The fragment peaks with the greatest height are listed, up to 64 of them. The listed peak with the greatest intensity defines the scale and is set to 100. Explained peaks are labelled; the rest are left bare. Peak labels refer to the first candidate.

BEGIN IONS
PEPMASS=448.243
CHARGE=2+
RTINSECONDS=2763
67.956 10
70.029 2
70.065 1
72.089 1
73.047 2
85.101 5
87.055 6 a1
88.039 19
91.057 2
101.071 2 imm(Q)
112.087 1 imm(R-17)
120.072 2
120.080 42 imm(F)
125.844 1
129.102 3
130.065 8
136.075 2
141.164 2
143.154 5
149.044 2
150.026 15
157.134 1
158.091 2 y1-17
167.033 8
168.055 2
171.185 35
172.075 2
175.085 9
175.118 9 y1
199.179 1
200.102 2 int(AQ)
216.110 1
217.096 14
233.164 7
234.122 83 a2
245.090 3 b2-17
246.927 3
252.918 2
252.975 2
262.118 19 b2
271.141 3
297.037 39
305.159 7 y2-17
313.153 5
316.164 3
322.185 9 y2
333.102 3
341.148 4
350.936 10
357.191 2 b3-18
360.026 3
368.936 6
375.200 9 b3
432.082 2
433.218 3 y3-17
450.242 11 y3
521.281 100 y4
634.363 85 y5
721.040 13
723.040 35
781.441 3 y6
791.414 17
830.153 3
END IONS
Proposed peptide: NFIAQFR
Estimated confidence: near certain, 99%
Elemental formula: C42H62N12O10
Explained intensity: 56%
Bonds covered: 6 of 6
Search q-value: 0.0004
Measured neutral mass: 894.471 Da

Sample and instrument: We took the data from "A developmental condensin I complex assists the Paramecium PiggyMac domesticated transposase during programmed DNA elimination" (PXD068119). Sample: Paramecium tetraurelia. Peptides were generated by digestion with trypsin. The measurements were made on timsTOF Pro 2.